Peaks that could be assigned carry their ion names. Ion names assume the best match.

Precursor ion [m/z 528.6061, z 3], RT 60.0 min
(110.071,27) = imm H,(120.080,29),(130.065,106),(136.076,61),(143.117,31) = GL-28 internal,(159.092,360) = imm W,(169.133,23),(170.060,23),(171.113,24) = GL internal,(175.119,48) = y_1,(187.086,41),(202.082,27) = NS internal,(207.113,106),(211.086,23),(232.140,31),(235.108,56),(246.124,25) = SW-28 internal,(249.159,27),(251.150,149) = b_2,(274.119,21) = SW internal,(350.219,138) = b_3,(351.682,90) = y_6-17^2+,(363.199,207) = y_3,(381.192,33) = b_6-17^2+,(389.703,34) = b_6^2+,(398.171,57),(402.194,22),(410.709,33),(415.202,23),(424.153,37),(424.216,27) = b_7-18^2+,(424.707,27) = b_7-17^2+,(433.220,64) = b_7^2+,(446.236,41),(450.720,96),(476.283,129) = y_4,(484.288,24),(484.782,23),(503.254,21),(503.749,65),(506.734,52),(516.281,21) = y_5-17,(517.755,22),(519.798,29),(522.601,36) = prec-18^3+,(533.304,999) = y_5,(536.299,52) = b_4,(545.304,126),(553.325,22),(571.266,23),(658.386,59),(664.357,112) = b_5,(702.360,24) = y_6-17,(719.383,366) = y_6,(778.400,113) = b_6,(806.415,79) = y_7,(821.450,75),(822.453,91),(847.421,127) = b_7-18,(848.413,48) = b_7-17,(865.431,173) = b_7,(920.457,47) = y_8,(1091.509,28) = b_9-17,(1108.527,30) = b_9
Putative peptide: LHVWQNSWGLSTR
Probability correct: 0.99
Mods: none
Precursor mass error: -2.5 ppm
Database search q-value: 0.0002

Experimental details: Species in the dataset: Yarrowia lipolytica and Rhodotorula toruloides. Digestion enzyme: trypsin. Fragmented by HCD.